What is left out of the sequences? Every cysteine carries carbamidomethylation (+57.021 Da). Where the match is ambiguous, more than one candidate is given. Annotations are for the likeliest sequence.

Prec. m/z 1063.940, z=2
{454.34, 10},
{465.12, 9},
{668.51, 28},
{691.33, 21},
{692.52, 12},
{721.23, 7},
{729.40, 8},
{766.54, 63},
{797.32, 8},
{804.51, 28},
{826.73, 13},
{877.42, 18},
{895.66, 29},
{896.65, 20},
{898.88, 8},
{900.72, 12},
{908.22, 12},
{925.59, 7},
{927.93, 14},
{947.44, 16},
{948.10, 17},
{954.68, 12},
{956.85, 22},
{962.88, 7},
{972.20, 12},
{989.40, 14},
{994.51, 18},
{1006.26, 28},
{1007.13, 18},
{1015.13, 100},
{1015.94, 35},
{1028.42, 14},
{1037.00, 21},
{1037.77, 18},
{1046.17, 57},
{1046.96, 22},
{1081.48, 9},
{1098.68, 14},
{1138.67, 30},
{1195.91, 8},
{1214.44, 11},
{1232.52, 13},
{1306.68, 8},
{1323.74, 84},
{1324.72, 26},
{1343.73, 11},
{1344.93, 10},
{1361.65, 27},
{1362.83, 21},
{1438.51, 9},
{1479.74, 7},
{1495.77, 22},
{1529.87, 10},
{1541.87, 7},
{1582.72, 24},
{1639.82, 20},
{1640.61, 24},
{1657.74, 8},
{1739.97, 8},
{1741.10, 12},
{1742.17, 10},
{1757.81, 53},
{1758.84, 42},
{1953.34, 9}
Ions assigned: y6-H3PO4 = 668.51; y6 = 766.54; y7-H3PO4 = 797.32; b9 = 804.51; y7-H2O = 877.42; y7 = 895.66; y18 2+ = 927.93; y19 2+ = 956.85; b11 = 989.40; y8 = 994.51; parent-H3PO4 2+ = 1015.13; b12-H2O = 1028.42; y9 = 1081.48; y10 = 1138.67; b14 = 1232.52; y12-NH3 = 1306.68; y12 = 1323.74; y12 isotope = 1324.72; b15-H2O = 1343.73; b15 = 1361.65; b15 isotope = 1362.83; y13 = 1438.51; y14 = 1495.77; b17-NH3 = 1529.87; y16-H3PO4 = 1541.87; y15 = 1582.72; y16 = 1639.82; b18-NH3 = 1657.74; b19-H3PO4 = 1757.81; b19-H3PO4 isotope = 1758.84
Top hit: SQGSQGSGDGQGSVEGQQT(+79.97)PR 99%
Elemental formula: C78H128N29O39P
Calculated monoisotopic mass: 2125.8662 Da
Bonds covered: 12 of 20
Source protein: E3 ubiquitin-protein ligase RING1-like (At3g19950, Q8LPN7)
Location: 271-291
Neutral mass: 2125.865 Da
Residues whose order the peaks leave open: S1-Q2, S4-Q5, G10-Q11, G16-R21

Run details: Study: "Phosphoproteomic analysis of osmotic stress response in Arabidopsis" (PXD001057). The material is from Arabidopsis thaliana. Seedlings grown in liquid culture 10 d with 14N or 15N nitrogen; mixed 1:1 (treated/control); soluble proteins methanol/chloroform precipitated, trypsin digested, SCX fractionated, TiO2 phosphopeptide enrichment, LC-MS/MS on LTQ Orbitrap. Conditions of this sample: strain: Columbia-0; genotype: wild type; time: 10 d growth, 5 min treatment; medium: modified Murashige and Skoog liquid medium with 1% sucrose; extract: soluble fraction, phosphopeptides enriched by TiO2; fraction: SCX fraction 6. Acquired on LTQ Orbitrap. Low-resolution MS/MS; allow 0.5 m/z on fragment masses.